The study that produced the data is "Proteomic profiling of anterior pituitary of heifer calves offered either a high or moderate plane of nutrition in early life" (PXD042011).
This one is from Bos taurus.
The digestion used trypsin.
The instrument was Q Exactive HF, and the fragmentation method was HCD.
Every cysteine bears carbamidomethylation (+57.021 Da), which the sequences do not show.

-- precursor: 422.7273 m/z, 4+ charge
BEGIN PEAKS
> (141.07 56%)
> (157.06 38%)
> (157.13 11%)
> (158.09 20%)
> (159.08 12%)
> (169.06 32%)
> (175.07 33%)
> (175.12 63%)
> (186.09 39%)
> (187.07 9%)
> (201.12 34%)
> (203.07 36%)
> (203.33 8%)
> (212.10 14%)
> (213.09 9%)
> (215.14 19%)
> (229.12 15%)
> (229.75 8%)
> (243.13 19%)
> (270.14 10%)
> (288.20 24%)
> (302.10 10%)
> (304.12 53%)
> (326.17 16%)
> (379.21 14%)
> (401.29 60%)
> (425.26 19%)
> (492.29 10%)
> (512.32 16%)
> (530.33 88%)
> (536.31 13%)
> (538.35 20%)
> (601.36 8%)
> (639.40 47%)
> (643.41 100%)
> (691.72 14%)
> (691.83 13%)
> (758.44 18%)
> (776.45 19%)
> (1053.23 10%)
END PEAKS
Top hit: ANADDLQALHTLHLR
Certainty: 0.99
Mods: none
Formula: C72H118N24O23
Explained intensity: 31%
Bonds covered: 8 of 14
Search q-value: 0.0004
From protein: Calpain-5 (CAPN5, F1MQD1)
Residues: 599-613
Protein's organism: Bos taurus
Neutral mass: 1686.880 Da
Annotated peaks: 158.09: a2; 169.06: b2-NH3; 175.12: y1; 186.09: b2; 288.20: y2; 302.10: internal ADD; 425.26: y3; 536.31: y9-NH3²⁺; 538.35: y4; 601.36: y10²⁺; 639.40: y5; 758.44: y6-H2O; 776.45: y6